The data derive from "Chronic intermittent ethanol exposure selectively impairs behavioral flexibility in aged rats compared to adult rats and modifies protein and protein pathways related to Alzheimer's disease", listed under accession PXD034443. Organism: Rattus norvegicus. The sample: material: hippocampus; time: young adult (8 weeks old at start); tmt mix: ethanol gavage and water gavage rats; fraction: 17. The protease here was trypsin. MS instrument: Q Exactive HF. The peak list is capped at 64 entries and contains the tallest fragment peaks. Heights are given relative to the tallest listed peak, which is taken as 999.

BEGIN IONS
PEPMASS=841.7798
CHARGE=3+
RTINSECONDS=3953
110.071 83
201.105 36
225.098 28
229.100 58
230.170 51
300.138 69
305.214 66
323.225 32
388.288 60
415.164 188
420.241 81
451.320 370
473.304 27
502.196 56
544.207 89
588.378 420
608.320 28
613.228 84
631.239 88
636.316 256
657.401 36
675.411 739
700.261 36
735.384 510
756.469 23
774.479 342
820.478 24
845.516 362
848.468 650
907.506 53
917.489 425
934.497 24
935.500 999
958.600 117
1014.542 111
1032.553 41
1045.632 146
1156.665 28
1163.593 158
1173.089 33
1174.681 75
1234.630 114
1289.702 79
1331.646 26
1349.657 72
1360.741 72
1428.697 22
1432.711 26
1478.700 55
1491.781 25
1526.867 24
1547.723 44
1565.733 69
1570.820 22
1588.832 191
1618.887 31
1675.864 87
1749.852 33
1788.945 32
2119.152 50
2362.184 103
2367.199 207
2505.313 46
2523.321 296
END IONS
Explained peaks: 451.320 -> y1 +K[TMTpro], 588.378 -> y2 +H, 675.411 -> y3 +S, 774.479 -> y4 +V, 845.516 -> y5 +A, 958.600 -> y6 +L, 1045.632 -> y7 +S, 1174.681 -> y8 +E, 1289.702 -> y9 +D, 1360.741 -> y10 +A, 1491.781 -> y11 +M, 1588.832 -> y12 +P, 1675.864 -> y13 +S, 1788.945 -> y14 +L, 420.241 -> b1 +[TMTpro]-D, 636.316 -> b3 +SE, 735.384 -> b4 +V, 848.468 -> b5 +L, 935.500 -> b6 +S, 1032.553 -> b7 +P, 1163.593 -> b8 +M, 1234.630 -> b9 +A, 1349.657 -> b10 +D, 1478.700 -> b11 +E, 1565.733 -> b12 +S, 1749.852 -> b14 +LA, 657.401 -> y3-H2O, 756.469 -> y4-H2O, 1156.665 -> y8-H2O, 1570.820 -> y12-H2O, 917.489 -> b6-H2O, 1014.542 -> b7-H2O, 1331.646 -> b10-H2O, 1547.723 -> b12-H2O, 608.320 -> a3, 820.478 -> a5, 907.506 -> a6, 2523.321 -> prec, 201.105 -> internal PM-CO, 225.098 -> internal SH, 229.100 -> internal PM, 300.138 -> internal PMA, 415.164 -> internal PMAD, 544.207 -> internal PMADE, 631.239 -> internal PMADES, 110.071 -> imm(H), 305.214 -> intact tag
Match: [TMTpro]-DSEVLSPMADESLAVSHK[TMTpro]
Certainty: secure
Modified residues: a TMTpro tag on the N-terminus and a TMTpro tag on K18
Precursor error: -0.3 ppm
Explained intensity: 90%
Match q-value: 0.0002
Measured neutral mass: 2522.318 Da